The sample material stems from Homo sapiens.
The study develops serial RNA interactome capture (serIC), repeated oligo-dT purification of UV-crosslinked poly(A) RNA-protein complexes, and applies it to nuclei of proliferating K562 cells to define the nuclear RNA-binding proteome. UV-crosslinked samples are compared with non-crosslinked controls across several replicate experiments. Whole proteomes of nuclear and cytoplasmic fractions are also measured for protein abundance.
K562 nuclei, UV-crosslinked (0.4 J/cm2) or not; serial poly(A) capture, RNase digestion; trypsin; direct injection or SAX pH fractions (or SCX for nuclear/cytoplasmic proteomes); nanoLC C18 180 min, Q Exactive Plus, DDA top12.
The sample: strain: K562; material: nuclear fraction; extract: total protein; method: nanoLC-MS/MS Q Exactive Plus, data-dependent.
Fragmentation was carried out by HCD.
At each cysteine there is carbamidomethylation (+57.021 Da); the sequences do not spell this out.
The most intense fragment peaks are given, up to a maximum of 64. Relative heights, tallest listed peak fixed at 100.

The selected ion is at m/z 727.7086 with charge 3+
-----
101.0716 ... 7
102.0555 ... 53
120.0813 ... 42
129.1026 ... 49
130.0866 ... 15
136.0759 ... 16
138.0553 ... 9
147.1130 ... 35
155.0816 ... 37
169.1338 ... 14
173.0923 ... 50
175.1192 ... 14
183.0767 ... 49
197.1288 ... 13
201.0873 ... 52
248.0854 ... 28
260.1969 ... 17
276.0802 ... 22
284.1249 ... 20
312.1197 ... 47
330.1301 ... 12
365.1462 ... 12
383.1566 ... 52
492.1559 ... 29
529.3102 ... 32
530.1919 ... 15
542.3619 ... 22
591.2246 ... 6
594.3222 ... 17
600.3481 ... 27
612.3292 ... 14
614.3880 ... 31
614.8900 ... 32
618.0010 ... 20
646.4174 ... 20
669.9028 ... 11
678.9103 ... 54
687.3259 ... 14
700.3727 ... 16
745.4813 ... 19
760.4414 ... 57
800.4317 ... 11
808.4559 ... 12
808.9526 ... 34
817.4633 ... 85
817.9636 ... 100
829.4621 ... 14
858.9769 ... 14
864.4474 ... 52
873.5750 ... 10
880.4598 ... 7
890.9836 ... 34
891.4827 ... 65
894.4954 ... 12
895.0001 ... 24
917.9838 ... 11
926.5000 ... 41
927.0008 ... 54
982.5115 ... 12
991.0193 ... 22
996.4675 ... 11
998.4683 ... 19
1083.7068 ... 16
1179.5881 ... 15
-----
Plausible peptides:
1. EAEAM[Oxidation]NYEGSPIKVTLATLK, high, 99%
Mods: oxidation on M5; Calculated mass: 2180.1035 Da; Error: +0.2 ppm; Bonds covered: 13 of 19; Protein: Nucleophosmin (NPM1, P06748); Taxon: Homo sapiens; Neutral mass: 2180.104 Da
Labelled peaks: 102.0555 a1, 129.1026 y1-H2O, 130.0866 y1-NH3, 136.0759 imm. Y, 147.1130 y1, 173.0923 a2, 183.0767 b2-H2O, 201.0873 b2, 260.1969 y2, 312.1197 b3-H2O, 330.1301 b3, 383.1566 b4-H2O, 530.1919 b5-H2O, 542.3619 y10 2+, 614.3880 y12 2+, 614.8900 y12 2+ 13C, 618.0010 y17 3+, 646.4174 y6, 669.9028 y13-H2O 2+, 678.9103 y13 2+, 745.4813 y7, 760.4414 y14 2+, 808.4559 y15-H2O 2+, 808.9526 y15-NH3 2+, 817.4633 y15 2+, 817.9636 y15 2+ 13C, 858.9769 y16-CH4SO 2+, 873.5750 y8, 890.9836 y16 2+, 891.4827 y16 2+ 13C, 894.4954 y17-CH4SO 2+, 895.0001 y17-CH4SO 2+ 13C, 917.9838 y17-NH3 2+, 926.5000 y17 2+, 927.0008 y17 2+ 13C, 982.5115 y18-NH3 2+, 991.0193 y18 2+, 1083.7068 y10